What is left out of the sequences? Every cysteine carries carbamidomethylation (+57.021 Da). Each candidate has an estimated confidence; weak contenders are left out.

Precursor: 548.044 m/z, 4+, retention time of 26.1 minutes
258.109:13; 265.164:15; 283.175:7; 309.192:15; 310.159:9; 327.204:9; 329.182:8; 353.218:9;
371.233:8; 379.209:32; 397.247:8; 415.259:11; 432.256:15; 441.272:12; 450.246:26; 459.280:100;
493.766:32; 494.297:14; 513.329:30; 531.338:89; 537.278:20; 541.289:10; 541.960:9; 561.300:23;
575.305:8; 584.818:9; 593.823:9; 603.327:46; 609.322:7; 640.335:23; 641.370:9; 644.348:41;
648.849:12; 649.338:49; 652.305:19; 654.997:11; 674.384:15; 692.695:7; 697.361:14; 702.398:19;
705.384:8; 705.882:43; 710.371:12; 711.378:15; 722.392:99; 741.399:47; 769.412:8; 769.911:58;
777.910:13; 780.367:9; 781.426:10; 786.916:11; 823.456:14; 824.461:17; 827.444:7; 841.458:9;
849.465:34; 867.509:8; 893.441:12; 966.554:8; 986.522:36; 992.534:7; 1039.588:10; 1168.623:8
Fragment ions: y3 +FGR 379.209, y4 +A 450.246, y5 +S 537.278, y6 +D 652.305, y7 +Q 780.367, y8 +L 893.441, y17^3 654.997, y18^3 +L 692.695
Best candidate: LLKDQNDEIKVLQDSAFGR (highly likely, 90%)
Molecular formula: C95H157N27O32; Bond coverage: 8 of 18; Source protein: DNA-directed RNA polymerase subunit beta (rpoB, Q1D7U3); Protein positions: 979-997; Measured neutral mass: 2188.147 Da; Stretches of unproven order: K3-V11, F17-R19
Another precursor seems to contribute: TGAIEESKLTDFLSK, 3+, precursor 546.96. Ions: y4 494.297, y5 609.322, y6 710.371, y7 823.456

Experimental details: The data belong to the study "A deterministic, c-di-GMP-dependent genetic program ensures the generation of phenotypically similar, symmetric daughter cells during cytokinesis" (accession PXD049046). This sample is of Myxococcus xanthus origin. Experimental condition: material: cells; treatment: biotin 100 µM and cephalexin 35 µg/ml; time: 4 h; medium: 1% CTT liquid medium; extract: streptavidin enrichment of biotinylated proteins, on-bead tryptic digest. Enzymatic digestion was performed using trypsin. Acquired on Orbitrap Exploris 480 with HCD.